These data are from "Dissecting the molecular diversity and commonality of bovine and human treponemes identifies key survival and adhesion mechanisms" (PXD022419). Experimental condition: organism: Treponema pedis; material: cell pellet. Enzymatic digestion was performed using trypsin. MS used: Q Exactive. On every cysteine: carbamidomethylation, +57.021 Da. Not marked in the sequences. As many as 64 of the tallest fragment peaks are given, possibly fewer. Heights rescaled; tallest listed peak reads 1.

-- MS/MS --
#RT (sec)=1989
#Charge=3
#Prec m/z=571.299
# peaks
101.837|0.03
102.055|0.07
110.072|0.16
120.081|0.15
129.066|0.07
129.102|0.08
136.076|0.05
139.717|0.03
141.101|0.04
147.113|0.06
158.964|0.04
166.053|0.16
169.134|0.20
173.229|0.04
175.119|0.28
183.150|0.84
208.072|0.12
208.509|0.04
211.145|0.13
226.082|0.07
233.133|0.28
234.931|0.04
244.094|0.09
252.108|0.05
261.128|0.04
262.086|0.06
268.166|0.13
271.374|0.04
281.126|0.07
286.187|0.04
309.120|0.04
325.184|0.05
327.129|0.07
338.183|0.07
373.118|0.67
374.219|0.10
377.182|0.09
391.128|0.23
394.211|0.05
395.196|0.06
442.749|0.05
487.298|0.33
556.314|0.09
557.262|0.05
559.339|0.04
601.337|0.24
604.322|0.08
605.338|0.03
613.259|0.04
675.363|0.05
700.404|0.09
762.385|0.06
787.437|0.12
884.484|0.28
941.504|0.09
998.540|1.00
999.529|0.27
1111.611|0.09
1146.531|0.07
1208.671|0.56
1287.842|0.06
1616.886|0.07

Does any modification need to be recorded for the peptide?
Yes, namely oxidation on M3.

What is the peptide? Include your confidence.
ENM(ox)IPIGGPSVNPSKR
Confidence in the match: 99%

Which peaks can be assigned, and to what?
y1 = 175.12, y4 = 487.30, y5 = 601.34, y6 = 700.40, y7 = 787.44, y8 = 884.48, y8(2+) = 442.75, y9 = 941.50, y10 = 998.54, y11 = 1111.61, y11(2+) = 556.31, y12 = 1208.67, b2 = 244.09, b3 = 391.13, y2-17 = 286.19, b2-18 = 226.08, b3-64 = 327.13, b3-18 = 373.12, a1 = 102.06, internal IP-28 = 183.15, internal IP = 211.15, internal M(ox)I-28 = 233.13, internal M(ox)I = 261.13, internal NM(ox) = 262.09, internal PIG = 268.17, internal PIGG = 325.18

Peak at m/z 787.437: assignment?
The peak at m/z 787.437 is the ion y7, which here means the last 7 residues (SVNPSKR), charge 1+.